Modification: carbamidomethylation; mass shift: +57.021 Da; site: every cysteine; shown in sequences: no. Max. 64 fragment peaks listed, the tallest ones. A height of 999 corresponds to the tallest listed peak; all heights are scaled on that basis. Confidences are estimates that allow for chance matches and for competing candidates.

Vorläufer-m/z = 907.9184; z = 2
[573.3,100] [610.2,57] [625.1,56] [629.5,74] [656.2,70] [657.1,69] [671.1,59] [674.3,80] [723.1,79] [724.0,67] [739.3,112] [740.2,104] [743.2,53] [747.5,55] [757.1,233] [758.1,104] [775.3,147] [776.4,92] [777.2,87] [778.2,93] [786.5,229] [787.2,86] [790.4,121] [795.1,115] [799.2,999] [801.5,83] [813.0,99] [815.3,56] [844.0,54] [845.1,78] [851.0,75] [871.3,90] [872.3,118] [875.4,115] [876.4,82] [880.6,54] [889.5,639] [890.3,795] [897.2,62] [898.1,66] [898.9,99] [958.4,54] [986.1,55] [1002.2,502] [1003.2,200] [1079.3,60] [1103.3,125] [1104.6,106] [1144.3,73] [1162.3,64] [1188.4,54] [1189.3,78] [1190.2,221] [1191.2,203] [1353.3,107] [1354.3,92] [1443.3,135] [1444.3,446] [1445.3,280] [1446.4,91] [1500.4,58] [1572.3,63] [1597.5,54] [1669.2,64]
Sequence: VNTFYSTPSFYVDM(+15.99)K
Reliability: fairly high, 90%
Close rivals: -
PTMs: oxidation on M14 | Molecular formula: C84H119N17O26S | Share of listed intensity explained: 23% | Backbone bonds with an ion: 7 of 14 | Protein: Alpha-mannosidase (KP509_13G083700, A0A8T2TFB1) | Location: 332-346 | Protein's organism: Ceratopteris richardii | Order not shown by the fragments: V1-N2, P8-F10, Y11-K15
Peaks accounted for: 625.1 is b5, 671.1 is y5, 795.1 is b7-H2O, 801.5 is y13^2, 813.0 is b7, 898.9 is precursor-H2O^2, 1002.2 is y8, 1003.2 is y8 13C, 1103.3 is y9, 1144.3 is b10, 1190.2 is y10, 1191.2 is y10 13C, 1353.3 is y11, 1354.3 is y11 13C, 1500.4 is y12

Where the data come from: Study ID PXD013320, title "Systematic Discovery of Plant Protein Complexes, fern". The analysed material came from Ceratopteris richardii. Proteolysis was carried out with trypsin. Run on Orbitrap Fusion. MS2 resolution: low (0.5 m/z tolerance).